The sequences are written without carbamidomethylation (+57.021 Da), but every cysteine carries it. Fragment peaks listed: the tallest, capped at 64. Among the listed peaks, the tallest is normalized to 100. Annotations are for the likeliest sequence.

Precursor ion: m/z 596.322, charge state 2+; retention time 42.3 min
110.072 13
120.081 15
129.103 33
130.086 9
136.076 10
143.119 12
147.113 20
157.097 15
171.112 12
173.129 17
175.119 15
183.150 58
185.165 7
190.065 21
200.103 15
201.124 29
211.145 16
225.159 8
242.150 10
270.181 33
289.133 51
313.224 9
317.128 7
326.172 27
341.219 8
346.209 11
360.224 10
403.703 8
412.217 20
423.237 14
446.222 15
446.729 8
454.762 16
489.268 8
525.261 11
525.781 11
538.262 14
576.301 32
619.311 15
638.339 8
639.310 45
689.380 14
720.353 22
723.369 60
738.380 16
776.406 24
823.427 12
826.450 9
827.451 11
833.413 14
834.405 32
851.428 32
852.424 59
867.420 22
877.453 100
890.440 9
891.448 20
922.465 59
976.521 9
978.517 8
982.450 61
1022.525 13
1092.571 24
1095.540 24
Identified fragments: 147.11 y1+ +K, 360.22 y3+ +NV, 489.27 y4+ +E, 576.30 y5+ +S, 723.37 y6+ +F, 851.43 y7+ +Q, 922.47 y8+ +A, 1092.57 y10+ +GL, 157.10 b2+ +VG, 270.18 b3+ +L, 341.22 b4+ +A, 130.09 y1-NH3+, 833.41 y7-H2O+, 834.41 y7-NH3+, 129.10 a2+, 313.22 a4+, 242.15 int GLA, 120.08 imm. F
Proposed sequence: VGLAQFSENVK
Confidence: 99%
Not ruled out: none
Bonds covered: 9 of 10
Measured neutral mass: 1190.629 Da

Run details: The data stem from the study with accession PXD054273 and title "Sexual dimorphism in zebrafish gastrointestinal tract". Derived from Danio rerio. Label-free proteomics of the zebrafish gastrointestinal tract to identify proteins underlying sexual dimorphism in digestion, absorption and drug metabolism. Recorded for this sample: material: gastrointestinal tract. Digestion: trypsin. Instrument = Q Exactive HF; fragmentation = HCD.